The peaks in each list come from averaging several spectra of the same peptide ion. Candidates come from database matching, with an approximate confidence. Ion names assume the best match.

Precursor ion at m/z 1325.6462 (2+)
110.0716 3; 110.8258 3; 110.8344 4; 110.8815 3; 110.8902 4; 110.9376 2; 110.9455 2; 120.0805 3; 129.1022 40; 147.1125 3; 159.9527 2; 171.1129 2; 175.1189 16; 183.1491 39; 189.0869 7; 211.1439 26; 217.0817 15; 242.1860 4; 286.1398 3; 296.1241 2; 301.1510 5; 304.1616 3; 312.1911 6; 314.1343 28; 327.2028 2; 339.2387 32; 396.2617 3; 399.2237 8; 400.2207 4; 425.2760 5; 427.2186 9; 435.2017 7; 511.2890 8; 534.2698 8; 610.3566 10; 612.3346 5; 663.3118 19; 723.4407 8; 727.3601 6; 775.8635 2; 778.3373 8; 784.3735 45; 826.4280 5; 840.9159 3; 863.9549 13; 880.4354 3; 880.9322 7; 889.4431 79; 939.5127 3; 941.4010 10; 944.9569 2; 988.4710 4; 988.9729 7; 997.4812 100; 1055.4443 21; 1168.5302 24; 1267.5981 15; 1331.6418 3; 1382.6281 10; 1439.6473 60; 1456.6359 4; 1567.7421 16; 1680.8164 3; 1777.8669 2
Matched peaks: 997.48 is y17++ | 889.44 is y15++ | 1439.65 is y12 | 784.37 is y13++ | 183.15 is internal PI-CO | 339.24 is internal PIK | 314.13 is internal SEP | 211.14 is internal PI | 1168.53 is y9 | 1055.44 is y8 | 663.31 is y5 | 175.12 is y1 | 1567.74 is y13 | 217.08 is internal SE | 1267.60 is y10 | 610.36 is internal PIKGDV | 941.40 is y7 | 1382.63 is y11 | 427.22 is internal SEPI | 534.27 is y4 | 778.34 is y6 | 511.29 is internal PIKGD | 988.97 is y17-NH3++ | 435.20 is y3 | 880.93 is y15-NH3++ | 189.09 is internal SE-CO | 301.15 is internal KGD | 988.47 is y17-H2O++ | 400.22 is internal KGDV | 242.19 is internal IK | 304.16 is y2 | 396.26 is internal PIKG | 840.92 is y14++ | 880.44 is y15-H2O++ | 1680.82 is y14 | 775.86 is y13-NH3++ | 327.20 is internal VLN | 944.96 is y16-H2O++ | 1777.87 is y15 | 296.12 is internal SEP-H2O
Possible identities:
- M[Oxidation]QVGPKSEPIKGDVLNYDEVMER | 98%
Modifications: oxidation on M1 | Calculated mass: 2649.2778 Da | Intensity explained: 83% | Bond coverage: 16 of 22 | From protein: Formate acetyltransferase 1 (pflB, P09373) | Residues whose order the peaks leave open: M1-K6, S7-E8

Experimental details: The sample comes from Escherichia coli. Peptides were fragmented with HCD.